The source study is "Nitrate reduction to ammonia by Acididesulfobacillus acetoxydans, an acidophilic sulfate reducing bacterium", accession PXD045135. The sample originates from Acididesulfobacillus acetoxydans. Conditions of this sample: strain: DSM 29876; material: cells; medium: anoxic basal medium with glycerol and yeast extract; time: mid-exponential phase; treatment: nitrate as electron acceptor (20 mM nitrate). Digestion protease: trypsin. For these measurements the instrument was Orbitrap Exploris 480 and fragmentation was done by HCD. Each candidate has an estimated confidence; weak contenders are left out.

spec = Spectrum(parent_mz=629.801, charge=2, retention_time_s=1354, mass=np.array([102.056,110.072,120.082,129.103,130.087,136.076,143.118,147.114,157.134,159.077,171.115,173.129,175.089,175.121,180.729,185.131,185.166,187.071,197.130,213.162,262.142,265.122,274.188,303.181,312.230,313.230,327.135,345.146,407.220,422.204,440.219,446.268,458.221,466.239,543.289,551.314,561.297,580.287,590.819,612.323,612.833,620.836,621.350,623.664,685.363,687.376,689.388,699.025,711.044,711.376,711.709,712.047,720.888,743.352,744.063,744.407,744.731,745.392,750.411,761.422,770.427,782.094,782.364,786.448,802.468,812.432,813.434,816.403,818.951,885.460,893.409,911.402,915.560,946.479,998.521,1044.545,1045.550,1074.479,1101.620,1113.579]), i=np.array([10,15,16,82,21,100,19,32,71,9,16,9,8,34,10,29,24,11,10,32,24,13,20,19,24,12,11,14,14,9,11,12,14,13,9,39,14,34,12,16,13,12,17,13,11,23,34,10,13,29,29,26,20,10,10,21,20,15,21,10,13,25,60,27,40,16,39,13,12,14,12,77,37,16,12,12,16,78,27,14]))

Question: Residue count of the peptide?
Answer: The peptide is 9 residues long.

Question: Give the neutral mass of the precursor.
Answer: M = (m/z − 1.00728) × 2 = 1257.587 Da.

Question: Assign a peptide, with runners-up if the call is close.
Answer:
#1 ALYEW[Oxidation]NYQR, good

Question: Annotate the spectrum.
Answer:
  102.056 Imm-E
  136.076 Imm-Y
  157.134 a2
  175.121 y1
  185.131 b2
  303.181 y2
  466.239 y3
  580.287 y4
  782.364 y5
  893.409 y6-H2O
  911.402 y6
  1074.479 y7